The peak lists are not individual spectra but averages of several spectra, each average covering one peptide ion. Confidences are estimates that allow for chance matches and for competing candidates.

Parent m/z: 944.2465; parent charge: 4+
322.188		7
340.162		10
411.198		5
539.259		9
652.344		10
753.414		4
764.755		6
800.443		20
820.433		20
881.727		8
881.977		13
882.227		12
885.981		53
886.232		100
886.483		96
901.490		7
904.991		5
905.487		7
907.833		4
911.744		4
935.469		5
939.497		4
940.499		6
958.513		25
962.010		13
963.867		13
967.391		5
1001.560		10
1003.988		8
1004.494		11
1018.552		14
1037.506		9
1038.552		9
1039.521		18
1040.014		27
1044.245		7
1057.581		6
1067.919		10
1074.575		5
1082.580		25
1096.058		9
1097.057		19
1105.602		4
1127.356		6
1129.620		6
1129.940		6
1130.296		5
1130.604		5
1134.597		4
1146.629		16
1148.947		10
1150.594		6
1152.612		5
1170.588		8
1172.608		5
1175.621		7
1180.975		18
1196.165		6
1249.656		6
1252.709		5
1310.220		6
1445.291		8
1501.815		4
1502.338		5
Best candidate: MTPGGQAQIGN[+0.9840]VDLVKQLNSAAVYRLIDQYGPISR (very likely, 90%)
Molecular formula: C165H269N47O52S
Monoisotopic mass: 3772.9570 Da
Explained intensity: 42%
Backbone bonds with an ion: 13 of 34
Protein: DNA-binding transcriptional dual regulator NagC (nagC, P0AF20)
Taxon: Escherichia coli
Annotated peaks: y7+ = 820.433 | y8+ = 935.469 | y16++ = 904.991 | y17++ = 962.010 | y18++ = 1018.552 | y19++ = 1082.580 | y20++ = 1146.629 | y20+++ = 764.755 | y21++ = 1196.165 | y22++ = 1252.709 | y23++ = 1310.220 | y31+++ = 1129.940 | y32+++ = 1148.947 | y33++++ = 886.232 | y33++++ iso1 = 886.483 | y16++ iso1 = 905.487

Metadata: The biological material was derived from Escherichia coli. Fragmentation method: HCD.